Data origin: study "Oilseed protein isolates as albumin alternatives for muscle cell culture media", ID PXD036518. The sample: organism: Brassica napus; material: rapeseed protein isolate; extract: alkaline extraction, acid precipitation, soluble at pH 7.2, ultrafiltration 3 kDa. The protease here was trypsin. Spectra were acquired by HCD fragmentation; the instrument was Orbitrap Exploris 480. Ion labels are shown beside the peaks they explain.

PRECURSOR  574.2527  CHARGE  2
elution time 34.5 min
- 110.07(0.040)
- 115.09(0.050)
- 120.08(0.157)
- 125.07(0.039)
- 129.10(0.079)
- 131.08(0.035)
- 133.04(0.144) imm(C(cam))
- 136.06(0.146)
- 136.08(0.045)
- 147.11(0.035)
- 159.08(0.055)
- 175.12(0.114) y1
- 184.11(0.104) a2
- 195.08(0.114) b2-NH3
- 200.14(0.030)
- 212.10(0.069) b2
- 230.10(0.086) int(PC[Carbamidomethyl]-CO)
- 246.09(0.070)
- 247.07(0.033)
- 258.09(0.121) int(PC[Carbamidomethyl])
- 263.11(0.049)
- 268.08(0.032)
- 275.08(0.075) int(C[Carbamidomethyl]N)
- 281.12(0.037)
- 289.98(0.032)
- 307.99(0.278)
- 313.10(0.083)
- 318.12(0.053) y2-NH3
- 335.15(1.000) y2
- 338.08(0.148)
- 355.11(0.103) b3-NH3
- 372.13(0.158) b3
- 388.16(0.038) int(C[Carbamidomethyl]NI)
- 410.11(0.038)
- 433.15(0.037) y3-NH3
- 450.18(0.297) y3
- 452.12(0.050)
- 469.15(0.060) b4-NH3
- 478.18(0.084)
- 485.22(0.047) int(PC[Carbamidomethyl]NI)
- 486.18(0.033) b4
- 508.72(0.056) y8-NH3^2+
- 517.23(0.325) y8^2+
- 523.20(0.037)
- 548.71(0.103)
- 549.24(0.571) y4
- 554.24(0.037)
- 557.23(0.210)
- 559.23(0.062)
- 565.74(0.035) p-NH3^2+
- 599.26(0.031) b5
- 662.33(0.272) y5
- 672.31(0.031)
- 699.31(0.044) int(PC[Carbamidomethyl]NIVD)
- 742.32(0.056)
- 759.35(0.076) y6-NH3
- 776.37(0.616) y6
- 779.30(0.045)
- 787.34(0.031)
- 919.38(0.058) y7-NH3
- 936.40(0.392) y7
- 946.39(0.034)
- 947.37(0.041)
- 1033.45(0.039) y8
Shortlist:
1. NPC[Carbamidomethyl]NIVDC[Carbamidomethyl]R [99%]
Modifications: carbamidomethylation on C3 and carbamidomethylation on C8
Chemical formula: C44H74N16O16S2
Intensity explained: 69%
Cleavages seen: 8 of 8
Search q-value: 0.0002
Organism: Brassica napus
Observed mass: 1146.491 Da
Order not shown by the fragments: none